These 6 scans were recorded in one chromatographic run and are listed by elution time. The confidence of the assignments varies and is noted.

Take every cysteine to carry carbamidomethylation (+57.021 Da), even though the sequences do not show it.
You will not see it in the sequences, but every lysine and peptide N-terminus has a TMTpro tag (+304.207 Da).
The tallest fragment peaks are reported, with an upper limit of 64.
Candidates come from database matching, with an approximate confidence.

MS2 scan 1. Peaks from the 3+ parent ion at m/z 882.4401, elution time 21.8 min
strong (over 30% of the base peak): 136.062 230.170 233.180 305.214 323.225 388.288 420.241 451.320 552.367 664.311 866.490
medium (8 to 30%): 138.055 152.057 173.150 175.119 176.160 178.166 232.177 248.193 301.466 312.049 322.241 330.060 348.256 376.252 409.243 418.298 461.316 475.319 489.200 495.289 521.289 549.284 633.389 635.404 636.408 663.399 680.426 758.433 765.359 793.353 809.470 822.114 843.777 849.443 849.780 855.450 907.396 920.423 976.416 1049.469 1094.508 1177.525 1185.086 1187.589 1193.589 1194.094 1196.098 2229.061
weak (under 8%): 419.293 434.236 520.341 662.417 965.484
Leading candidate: DEDENS(+79.97)TGNKGEQTK with an M+1 precursor
How sure: likely
Other contenders: DEDENST(+79.97)GNKGEQTK with an M+1 precursor (long shot)
Marked peaks under the best match:
305.214	whole tag
420.241	b1
451.320	y1
521.289	a2
549.284	b2
552.367	y2
662.417	y3-H2O
663.399	y3-NH3
664.311	b3
680.426	y3
765.359	a4
793.353	b4
809.470	y4
849.443	prec-H3PO4^3
849.780	prec-H3PO4^3 M+1
866.490	y5
907.396	b5
976.416	b6-H3PO4

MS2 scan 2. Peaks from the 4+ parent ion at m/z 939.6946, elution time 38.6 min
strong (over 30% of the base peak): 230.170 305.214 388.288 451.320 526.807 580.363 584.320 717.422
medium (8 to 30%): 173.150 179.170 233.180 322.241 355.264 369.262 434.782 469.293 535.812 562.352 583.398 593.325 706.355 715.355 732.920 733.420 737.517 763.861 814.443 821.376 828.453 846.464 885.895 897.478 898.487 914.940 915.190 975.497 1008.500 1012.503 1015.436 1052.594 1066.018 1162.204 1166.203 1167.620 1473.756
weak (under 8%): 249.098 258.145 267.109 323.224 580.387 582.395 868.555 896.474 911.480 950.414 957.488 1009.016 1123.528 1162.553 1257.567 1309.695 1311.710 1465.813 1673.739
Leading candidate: KMS(+79.97)DDDEDDEEEYGKEEHEK with an M+2 precursor
How sure: near certain
Marked peaks:
249.098	int. EH-H2O
267.109	int. EH
305.214	whole tag
369.262	b1^2
434.782	b2^2
451.320	y1
469.293	b3-H3PO4^2
526.807	b4-H3PO4^2
562.352	y2-H2O
580.363	y2
584.320	b5-H3PO4^2
706.355	b7-H3PO4^2
717.422	y3
732.920	y7^2
733.420	y7^2 M+1
737.517	b1
763.861	b8-H3PO4^2
814.443	y8^2
821.376	b9-H3PO4^2
828.453	y4-H2O
846.464	y4
868.555	b2
885.895	b10-H3PO4^2
957.488	y5-H2O

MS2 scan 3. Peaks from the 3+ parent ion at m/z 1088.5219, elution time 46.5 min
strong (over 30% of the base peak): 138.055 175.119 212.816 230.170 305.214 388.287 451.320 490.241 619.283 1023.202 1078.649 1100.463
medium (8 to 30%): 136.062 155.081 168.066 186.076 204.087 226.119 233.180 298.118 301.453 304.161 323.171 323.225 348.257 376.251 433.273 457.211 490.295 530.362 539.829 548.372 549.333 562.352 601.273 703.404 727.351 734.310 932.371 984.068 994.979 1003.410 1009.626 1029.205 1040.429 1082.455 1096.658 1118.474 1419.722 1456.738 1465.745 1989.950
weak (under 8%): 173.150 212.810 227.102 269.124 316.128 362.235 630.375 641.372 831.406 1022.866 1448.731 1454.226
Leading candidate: AGGSKS(+79.97)PTEEKPAS(+79.97)EDEWER with an M+1 precursor
How sure: near certain
Marked peaks:
175.119	y1
298.118	int. EW-H2O
304.161	y2
305.214	whole tag
316.128	int. EW
348.257	a1
376.251	b1
433.273	b2
490.241	y3
490.295	b3
530.362	int. KP
539.829	b6-H3PO4^2
562.352	int. EK
601.273	y4-H2O
619.283	y4
703.404	b9-H3PO4^2
734.310	y5
831.406	y11-H3PO4^2
932.371	y7-H3PO4
984.068	b11-H3PO4^2
994.979	y14-H3PO4^2
1003.410	y8-H3PO4
1009.626	b5
1078.649	b6-H3PO4
1100.463	y9-H3PO4

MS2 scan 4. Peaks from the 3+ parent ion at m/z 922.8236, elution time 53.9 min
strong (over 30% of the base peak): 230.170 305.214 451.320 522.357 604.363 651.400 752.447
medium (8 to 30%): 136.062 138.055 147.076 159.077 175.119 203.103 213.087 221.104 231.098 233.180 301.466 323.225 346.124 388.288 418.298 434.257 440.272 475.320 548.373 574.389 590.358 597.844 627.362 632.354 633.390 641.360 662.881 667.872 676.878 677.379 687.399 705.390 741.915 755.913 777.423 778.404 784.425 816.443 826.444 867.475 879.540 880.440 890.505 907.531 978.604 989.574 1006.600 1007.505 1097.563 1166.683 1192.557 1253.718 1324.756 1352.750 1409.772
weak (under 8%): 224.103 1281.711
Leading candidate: ERFGIVTSSAGTGTTEDTEAK with an M+1 precursor
How sure: near certain
Marked peaks:
159.077	int. SA
203.103	int. TT
213.087	int. TE-H2O
231.098	int. TE
305.214	whole tag
346.124	int. TED
434.257	b1
451.320	y1
522.357	y2
590.358	b2
597.844	b8^2
632.354	b9-H2O^2
633.390	y3-H2O
641.360	b9^2
651.400	y3
667.872	b10-H2O^2
676.878	b10^2
677.379	b10^2 M+1
705.390	b11^2
752.447	y4
755.913	b12^2
777.423	b4-NH3
784.425	b13^2
867.475	y5
879.540	a5
890.505	b5-NH3
907.531	b5
978.604	a6
989.574	b6-NH3
1006.600	b6
1007.505	b17^2
1097.563	y7
1253.718	a9
1281.711	b9
1324.756	a10
1352.750	b10
1409.772	b11

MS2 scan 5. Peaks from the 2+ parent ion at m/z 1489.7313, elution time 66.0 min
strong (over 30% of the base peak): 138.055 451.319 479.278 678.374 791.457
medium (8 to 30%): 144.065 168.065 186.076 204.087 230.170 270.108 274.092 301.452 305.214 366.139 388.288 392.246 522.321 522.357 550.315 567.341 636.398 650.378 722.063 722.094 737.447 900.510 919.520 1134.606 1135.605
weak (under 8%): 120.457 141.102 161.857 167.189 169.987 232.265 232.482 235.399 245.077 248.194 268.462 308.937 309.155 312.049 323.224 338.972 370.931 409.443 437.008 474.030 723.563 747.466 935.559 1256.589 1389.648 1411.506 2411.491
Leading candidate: SSAQLQTNYPSS(+79.97)DNSLYTNAK with an M+1 precursor
How sure: long shot
Other contenders: SSAQLQTNYPS(+79.97)SDNSLYTNAK with an M+1 precursor (long shot); SSAQLQTNYPSSDNS(+79.97)LYTNAK with an M+1 precursor (long shot); SSAQLQTNY(+79.97)PSSDNSLYTNAK with an M+1 precursor (long shot)
Marked peaks under the best match:
305.214	whole tag
392.246	b1
451.319	y1
479.278	b2
522.321	a3
522.357	y2
550.315	b3
636.398	y3
650.378	a4
678.374	b4
737.447	y4
791.457	b5
900.510	y5
919.520	b6
1134.606	b8
1135.605	b8 M+1

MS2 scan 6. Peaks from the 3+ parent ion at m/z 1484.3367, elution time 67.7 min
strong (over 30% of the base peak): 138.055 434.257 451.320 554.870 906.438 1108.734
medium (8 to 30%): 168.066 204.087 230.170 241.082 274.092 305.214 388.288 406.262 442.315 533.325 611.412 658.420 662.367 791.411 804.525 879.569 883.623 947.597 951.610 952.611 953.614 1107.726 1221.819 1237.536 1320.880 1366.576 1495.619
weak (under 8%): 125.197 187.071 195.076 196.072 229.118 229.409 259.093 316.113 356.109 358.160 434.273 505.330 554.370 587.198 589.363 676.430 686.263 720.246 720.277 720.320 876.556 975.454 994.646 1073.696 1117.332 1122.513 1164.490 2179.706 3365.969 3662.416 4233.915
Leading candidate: EVEEDSEDEEM(+15.99)S(+79.97)EDEDDSSGEEEVVIPQKK with an M+1 precursor
How sure: toss-up
Other contenders: EVEEDSEDEEM(+15.99)SEDEDDS(+79.97)SGEEEVVIPQKK with an M+1 precursor (long shot); EVEEDSEDEEM(+15.99)SEDEDDSS(+79.97)GEEEVVIPQKK with an M+1 precursor (long shot)
Marked peaks under the best match:
187.071	int. GE
229.118	int. VE
241.082	int. EE-H2O
259.093	int. EE
305.214	whole tag
316.113	int. GEE
358.160	int. VEE
406.262	a1
434.257	b1
442.315	y2^2
451.320	y1
505.330	a2
533.325	b2
554.870	y4^2
611.412	y5^2
658.420	int. PQK
662.367	b3
791.411	b4
883.623	y2
906.438	b5
975.454	b6-H2O
994.646	y3-NH3
1108.734	y4
1122.513	b7
1221.819	y5
1237.536	b8
1320.880	y6
1366.576	b9
1495.619	b10

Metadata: This sample is of Mus musculus origin. Recorded for this sample: run type: fraction series; material: leukemia cells from xenograft; health: CRLF2-rearranged Ph-like B-cell acute lymphoblastic leukemia; treatment: ruxolitinib in vivo; extract: TiO2 phosphopeptide enrichment; mixed channels: ruxolitinib 0, 3, 7, 28, 56 days in two xenograft models; fraction: 2. Peptides were generated by digestion with trypsin. MS2 spectra: HCD, acquired on Q Exactive HF.